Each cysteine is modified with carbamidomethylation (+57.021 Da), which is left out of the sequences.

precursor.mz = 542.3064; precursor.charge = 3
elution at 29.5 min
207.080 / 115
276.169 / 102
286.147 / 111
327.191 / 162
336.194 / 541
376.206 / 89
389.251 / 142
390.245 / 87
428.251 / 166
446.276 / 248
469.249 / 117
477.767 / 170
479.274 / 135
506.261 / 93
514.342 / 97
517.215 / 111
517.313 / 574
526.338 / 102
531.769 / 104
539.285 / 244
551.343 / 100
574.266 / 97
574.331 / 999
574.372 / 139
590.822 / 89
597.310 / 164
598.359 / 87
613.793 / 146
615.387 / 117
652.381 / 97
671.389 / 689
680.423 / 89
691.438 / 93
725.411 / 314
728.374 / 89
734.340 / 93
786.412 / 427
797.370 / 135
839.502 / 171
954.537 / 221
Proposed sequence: LKGEIQGIDPGAGLTR, 0.99
Chemical formula: C70H121N21O23; Monoisotopic mass: 1623.8944 Da; Mass error: +1.8 ppm; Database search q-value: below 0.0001; Protein match: Glycine betaine/L-proline ABC transporter, periplasmic glycine betaine-binding protein, hypothetical (BruAb2_0494, Q578M1); Species: Brucella abortus; Measured neutral mass: 1623.897 Da; Order not fixed by the main ion series: L1-E4, I5-I8, T15-R16
Peak labels:
207.080 / 115 "?"
276.169 / 102 "y2"
286.147 / 111 "?"
327.191 / 162 "y7-H2O^2"
336.194 / 541 "y7^2"
376.206 / 89 "?"
389.251 / 142 "y3"
390.245 / 87 "?"
428.251 / 166 "b4"
446.276 / 248 "y4"
469.249 / 117 "b9-NH3^2"
477.767 / 170 "b9^2"
479.274 / 135 "?"
506.261 / 93 "?"
514.342 / 97 "?"
517.215 / 111 "?"
517.313 / 574 "y5"
526.338 / 102 "?"
531.769 / 104 "?"
539.285 / 244 "?"
551.343 / 100 "?"
574.266 / 97 "?"
574.331 / 999 "y6"
574.372 / 139 "?"
590.822 / 89 "y12-NH3^2"
597.310 / 164 "?"
598.359 / 87 "?"
613.793 / 146 "?"
615.387 / 117 "?"
652.381 / 97 "?"
671.389 / 689 "y7"
680.423 / 89 "?"
691.438 / 93 "?"
725.411 / 314 "?"
728.374 / 89 "?"
734.340 / 93 "?"
786.412 / 427 "y8"
797.370 / 135 "?"
839.502 / 171 "b8"
954.537 / 221 "b9"

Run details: Species of origin: Brucella abortus. The sample: material: cell lysate; extract: Strep-tag affinity pull-down of MpcA (MagStrep XT beads). enzyme=trypsin. The measurements were made on timsTOF Pro.